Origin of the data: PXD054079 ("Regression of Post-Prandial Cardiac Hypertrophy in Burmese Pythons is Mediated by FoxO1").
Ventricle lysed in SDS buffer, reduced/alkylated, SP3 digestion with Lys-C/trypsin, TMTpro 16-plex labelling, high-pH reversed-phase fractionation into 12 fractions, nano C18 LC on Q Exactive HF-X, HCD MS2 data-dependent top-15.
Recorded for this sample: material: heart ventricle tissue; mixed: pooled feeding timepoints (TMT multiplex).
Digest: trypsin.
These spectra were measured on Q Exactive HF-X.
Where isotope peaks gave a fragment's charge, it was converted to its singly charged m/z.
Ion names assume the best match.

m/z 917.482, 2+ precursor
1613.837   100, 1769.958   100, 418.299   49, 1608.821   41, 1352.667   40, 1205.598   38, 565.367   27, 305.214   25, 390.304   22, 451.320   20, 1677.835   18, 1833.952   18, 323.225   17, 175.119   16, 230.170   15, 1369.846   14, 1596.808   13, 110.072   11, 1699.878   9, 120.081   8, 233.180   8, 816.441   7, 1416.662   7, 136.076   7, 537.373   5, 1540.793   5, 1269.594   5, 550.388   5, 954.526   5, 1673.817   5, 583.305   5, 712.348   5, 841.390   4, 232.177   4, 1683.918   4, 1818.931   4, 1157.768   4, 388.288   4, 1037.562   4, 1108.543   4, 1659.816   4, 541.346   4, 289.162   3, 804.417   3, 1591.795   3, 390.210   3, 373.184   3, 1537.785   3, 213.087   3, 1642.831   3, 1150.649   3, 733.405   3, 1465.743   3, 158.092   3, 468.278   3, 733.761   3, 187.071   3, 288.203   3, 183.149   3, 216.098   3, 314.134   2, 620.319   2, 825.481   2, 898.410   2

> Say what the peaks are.
y1 +R at 175.119 | y2 +N at 289.162 | y3 +T at 390.210 | y5 +MV at 620.319 | y6 +L at 733.405 | y10 at 1269.594 | y11 +F at 1416.662 | b1 +(tmtpro)-I at 418.299 | b2 +F at 565.367 | b4 +PY at 825.481 | b5 +E at 954.526 | y1-NH3 at 158.092 | y3-NH3 at 373.184 | y7-CH4SO at 816.441 | y9-CH4SO at 1108.543 | y10-CH4SO at 1205.598 | y11-CH4SO at 1352.667 | b6-CH4SO at 1037.562 | b7-CH4SO at 1150.649 | b11-NH3 at 1642.831 | a1 at 390.304 | a2 at 537.373 | parent at 1833.952 | imm. F at 120.081 | imm. Y at 136.076 | whole tag at 305.214

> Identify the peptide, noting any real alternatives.
(tmtpro)-IFPYEM(ox)LMVTNR, probability 0.99

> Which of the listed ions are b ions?
b1, b2, b4 and b5.